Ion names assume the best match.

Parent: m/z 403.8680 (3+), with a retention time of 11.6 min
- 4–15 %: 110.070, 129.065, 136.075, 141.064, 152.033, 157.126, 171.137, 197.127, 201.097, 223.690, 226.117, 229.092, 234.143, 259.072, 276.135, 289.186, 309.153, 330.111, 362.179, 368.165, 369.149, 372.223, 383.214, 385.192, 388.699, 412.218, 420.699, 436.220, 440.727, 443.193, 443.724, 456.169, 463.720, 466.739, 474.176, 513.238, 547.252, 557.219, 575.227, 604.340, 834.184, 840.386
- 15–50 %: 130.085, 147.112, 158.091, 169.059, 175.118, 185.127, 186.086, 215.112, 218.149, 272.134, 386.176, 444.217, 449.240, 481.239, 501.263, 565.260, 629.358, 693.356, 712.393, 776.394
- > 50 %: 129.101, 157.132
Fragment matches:
| m/z | ion |
|---|---|
| 129.101 | y1-H2O+ |
| 130.085 | y1-NH3+ |
| 147.112 | y1+ |
| 157.132 | a2+ |
| 185.127 | b2+ |
| 218.149 | y2+ |
| 289.186 | y3+ |
| 372.223 | y4-CH4SO+ |
| 388.699 | y7-CH4SO++ |
| 420.699 | y7++ |
| 436.220 | y4+ |
| 481.239 | y9-CH4SO++ |
| 501.263 | y5-CH4SO+ |
| 513.238 | y9++ |
| 547.252 | y5-H2O+ |
| 565.260 | y5+ |
| 629.358 | y6-CH4SO+ |
| 693.356 | y6+ |
| 776.394 | y7-CH4SO+ |
| 840.386 | y7+ |
Hits:
  ALGQM(+15.99)KEM(+15.99)AAK: confident, 99%
Elemental formula: C49H88N14O17S2 | Monoisotopic mass: 1208.5893 Da | Mass error: -5.9 ppm | Stretches of unproven order: A1-L2, G3-Q4

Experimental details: Protein cleavage by trypsin. Note that the data were acquired on Orbitrap Fusion Lumos with HCD fragmentation.